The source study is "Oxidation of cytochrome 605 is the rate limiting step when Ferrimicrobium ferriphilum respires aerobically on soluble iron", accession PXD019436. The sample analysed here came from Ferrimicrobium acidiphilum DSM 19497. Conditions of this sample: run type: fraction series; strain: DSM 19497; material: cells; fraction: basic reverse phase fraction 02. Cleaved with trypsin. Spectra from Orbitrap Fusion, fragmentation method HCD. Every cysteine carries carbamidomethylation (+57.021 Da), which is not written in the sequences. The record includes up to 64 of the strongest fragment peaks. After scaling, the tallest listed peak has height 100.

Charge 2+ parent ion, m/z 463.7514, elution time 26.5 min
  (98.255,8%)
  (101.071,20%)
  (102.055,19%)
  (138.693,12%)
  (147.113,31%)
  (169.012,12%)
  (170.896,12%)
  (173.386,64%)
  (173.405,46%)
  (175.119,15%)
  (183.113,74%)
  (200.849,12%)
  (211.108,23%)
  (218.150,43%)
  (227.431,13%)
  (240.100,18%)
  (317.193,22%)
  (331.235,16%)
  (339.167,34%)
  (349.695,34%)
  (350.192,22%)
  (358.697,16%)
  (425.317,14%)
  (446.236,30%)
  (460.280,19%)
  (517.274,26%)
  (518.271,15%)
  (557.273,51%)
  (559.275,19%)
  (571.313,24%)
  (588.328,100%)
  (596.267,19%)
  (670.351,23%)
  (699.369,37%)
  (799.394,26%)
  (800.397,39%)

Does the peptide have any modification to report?
Yes, cyclisation to pyroglutamate on the N-terminus.

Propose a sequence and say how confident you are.
1) (-17.03)-QVQQELAK, 99%

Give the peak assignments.
y1 147.113, y2 218.150, y3 331.235, y4 460.280, y6++ 358.697, b2 211.108, b3 339.167, b5 596.267, y5-NH3 571.313, y6-NH3 699.369, y6-H2O++ 349.695, y6-NH3++ 350.192, a2 183.113, immonium Q 101.071, immonium E 102.055